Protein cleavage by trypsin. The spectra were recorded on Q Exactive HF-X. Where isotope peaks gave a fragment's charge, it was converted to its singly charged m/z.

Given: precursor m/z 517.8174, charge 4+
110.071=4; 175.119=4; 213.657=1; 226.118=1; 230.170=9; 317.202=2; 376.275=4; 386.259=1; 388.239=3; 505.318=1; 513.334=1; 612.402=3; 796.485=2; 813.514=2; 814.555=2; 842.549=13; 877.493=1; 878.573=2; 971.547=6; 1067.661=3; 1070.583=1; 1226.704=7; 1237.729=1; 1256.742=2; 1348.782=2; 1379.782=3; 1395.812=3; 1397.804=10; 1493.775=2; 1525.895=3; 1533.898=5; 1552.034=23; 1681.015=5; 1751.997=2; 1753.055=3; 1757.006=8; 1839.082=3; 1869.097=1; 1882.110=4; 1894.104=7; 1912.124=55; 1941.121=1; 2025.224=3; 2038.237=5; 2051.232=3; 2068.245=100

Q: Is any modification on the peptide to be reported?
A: Yes. Reportable: a TMT 6/10/11-plex tag on the N-terminus, a TMT 6/10/11-plex tag on K4 and a TMT 6/10/11-plex tag on K12.

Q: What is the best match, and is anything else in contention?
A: [TMT6plex]-SAPK[TMT6plex]PQTSPSPK[TMT6plex]R [very high, 99%]

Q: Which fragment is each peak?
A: 175.119: y1; 813.514: y5; 1226.704: y9; 1681.015: y11; 317.202: b1; 388.239: b2; 842.549: b4; 1067.661: b6; 612.402: y3-NH3; 796.485: y5-NH3; 1237.729: b8-H2O; 814.555: a4; 2068.245: precursor; 230.170: whole tag

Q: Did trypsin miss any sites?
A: 1, C-terminal to K12.

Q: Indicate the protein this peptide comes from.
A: Adenylyl cyclase-associated protein 1 (CAP1, Q01518), residues 301 to 313.